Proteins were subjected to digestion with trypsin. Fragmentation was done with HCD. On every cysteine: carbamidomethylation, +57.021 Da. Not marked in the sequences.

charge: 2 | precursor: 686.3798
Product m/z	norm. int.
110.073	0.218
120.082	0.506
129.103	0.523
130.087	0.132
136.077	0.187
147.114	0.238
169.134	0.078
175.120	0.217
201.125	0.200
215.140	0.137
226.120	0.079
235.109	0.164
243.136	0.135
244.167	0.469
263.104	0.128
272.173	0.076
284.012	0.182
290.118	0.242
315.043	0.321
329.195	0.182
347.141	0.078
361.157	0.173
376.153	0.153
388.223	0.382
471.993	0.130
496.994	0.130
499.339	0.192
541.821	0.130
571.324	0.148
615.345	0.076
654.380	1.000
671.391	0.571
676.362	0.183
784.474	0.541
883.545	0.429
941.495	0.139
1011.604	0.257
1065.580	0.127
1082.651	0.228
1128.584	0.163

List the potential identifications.
AAM[Oxidation]AQVIGDRVPK
Conf.: very high
Alternative assignments: n/a

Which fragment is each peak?
654.38 -> p-CH4SO(2+), 671.39 -> y6, 784.47 -> y7, 129.10 -> y1-H2O, 244.17 -> y2, 883.55 -> y8, 1011.60 -> y9, 290.12 -> b3, 147.11 -> y1, 1082.65 -> y10, 499.34 -> y4, 361.16 -> b4, 1128.58 -> b11, 130.09 -> y1-NH3, 541.82 -> y10(2+), 226.12 -> b3-CH4SO, 347.14 -> internal M[Oxidation]AQ, 615.35 -> y11(2+)

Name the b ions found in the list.
b3, b4 and b11.

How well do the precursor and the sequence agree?
The error is +8.0 ppm, given a calculated m/z of 686.3743.